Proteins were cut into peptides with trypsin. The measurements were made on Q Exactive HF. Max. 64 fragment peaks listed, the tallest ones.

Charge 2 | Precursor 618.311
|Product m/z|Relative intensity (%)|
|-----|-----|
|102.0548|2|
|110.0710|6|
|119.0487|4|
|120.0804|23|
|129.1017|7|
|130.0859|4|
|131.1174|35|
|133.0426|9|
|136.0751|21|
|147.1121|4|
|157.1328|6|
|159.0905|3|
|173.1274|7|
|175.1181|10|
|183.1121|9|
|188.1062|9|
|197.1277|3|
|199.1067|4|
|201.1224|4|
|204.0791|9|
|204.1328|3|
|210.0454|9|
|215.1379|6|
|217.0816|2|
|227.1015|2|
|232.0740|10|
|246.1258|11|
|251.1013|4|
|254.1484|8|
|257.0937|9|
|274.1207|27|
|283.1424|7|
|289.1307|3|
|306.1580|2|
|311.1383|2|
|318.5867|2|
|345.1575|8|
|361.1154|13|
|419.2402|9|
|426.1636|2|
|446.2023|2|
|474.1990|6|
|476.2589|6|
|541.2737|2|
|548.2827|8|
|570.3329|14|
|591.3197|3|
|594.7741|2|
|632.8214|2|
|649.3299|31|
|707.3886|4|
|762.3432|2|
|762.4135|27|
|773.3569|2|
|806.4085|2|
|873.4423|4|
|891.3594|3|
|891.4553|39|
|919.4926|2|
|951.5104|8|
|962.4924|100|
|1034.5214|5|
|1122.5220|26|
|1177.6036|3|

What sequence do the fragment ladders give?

The neutral mass of the precursor (m/z 618.311, 2+) is 1234.607 Da.

y-ion ladder, read starting at the C-terminus, from H2O plus a proton (19.018):
y1 175.1181: +156.1003 = R
y2 306.1580: +131.0399 = M
y3 419.2402: +113.0822 = L/I
y4 548.2827: +129.0425 = E
y5 649.3299: +101.0472 = T
y6 762.4135: +113.0836 = L/I
y7 891.4553: +129.0418 = E
y8 962.4924: +71.0371 = A
y9 1122.5220: +160.0296 = C(+57.02)
The gap from the last y ion to the whole peptide (MH+) is 113.09, which corresponds to L/I

Stepping through the b ions from the N-terminus, beginning from a proton (1.007):
b2 274.1207: +273.1134 = a gap that fits C(+57.02) + L/I, or S + W (order open)
b3 345.1575: +71.0368 = A
b4 474.1990: +129.0415 = E

The peptide in the match is IC(+57.02)AEITEIMR, at 1234.605 Da by calculation. The mass differences alone cannot distinguish L from I.

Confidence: 0.99
Peaks accounted for: 102.0548 -> immonium E | 133.0426 -> immonium C(cam) | 175.1181 -> y1 | 197.1277 -> int. IT-18 | 204.0791 -> int. C(+57.02)A-28 | 215.1379 -> int. IT | 232.0740 -> int. C(+57.02)A | 246.1258 -> a2 | 274.1207 -> b2 | 289.1307 -> y2-17 | 306.1580 -> y2 | 345.1575 -> b3 | 361.1154 -> int. C(+57.02)AE | 419.2402 -> y3 | 446.2023 -> a4 | 474.1990 -> b4 | 548.2827 -> y4 | 649.3299 -> y5 | 762.4135 -> y6 | 873.4423 -> y7-18 | 891.4553 -> y7 | 962.4924 -> y8 | 1122.5220 -> y9